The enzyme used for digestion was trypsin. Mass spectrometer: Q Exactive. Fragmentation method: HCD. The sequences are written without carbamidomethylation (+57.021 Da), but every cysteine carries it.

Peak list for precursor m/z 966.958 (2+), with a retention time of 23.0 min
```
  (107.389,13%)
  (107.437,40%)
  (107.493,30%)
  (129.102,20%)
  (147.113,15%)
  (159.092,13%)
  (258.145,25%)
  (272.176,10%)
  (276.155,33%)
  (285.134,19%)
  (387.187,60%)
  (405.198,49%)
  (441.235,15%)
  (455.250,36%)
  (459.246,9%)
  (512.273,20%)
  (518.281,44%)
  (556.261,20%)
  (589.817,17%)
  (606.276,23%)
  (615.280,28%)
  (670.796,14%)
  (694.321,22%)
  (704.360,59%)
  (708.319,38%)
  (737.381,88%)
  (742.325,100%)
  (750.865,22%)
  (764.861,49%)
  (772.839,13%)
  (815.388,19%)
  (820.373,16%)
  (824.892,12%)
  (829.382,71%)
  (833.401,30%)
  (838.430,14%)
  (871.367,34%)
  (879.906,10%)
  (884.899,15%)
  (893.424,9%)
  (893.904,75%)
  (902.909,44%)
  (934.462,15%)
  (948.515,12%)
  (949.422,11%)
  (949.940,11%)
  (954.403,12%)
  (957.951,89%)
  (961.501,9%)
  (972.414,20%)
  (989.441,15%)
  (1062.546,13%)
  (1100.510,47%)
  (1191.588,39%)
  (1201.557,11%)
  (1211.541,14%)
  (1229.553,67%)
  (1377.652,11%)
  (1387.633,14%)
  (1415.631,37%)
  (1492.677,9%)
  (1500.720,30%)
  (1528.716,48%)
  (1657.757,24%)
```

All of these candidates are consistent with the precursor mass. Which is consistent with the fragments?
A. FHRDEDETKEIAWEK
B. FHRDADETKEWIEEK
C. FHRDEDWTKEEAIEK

B = FHRDADETKEWIEEK. b and y ions matched: 12 for A, 29 for B and 13 for C.

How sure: 99%
Explained peaks:
- y1, 147.113
- y2, 276.155
- y3, 405.198
- y4, 518.281
- y5, 704.360
- y6, 833.401
- y7, 961.501
- y8, 1062.546
- y9, 1191.588
- y11, 1377.652
- y12, 1492.677
- y13^2, 824.892
- y14^2, 893.424
- b2, 285.134
- b3, 441.235
- b4, 556.261
- b6, 742.325
- b7, 871.367
- b8, 972.414
- b9, 1100.510
- b10, 1229.553
- b10^2, 615.280
- b11, 1415.631
- b11^2, 708.319
- b12, 1528.716
- b12^2, 764.861
- b13, 1657.757
- b13^2, 829.382
- b14^2, 893.904
- y1-18, 129.102
- y2-18, 258.145
- y3-18, 387.187
- y6-18, 815.388
- b8-18, 954.403
- b10-18, 1211.541
- b10-18^2, 606.276
- b13-18^2, 820.373
- b14-18^2, 884.899
- a10, 1201.557
- a11, 1387.633
- a12, 1500.720
- precursor-18^2, 957.951
- W immonium, 159.092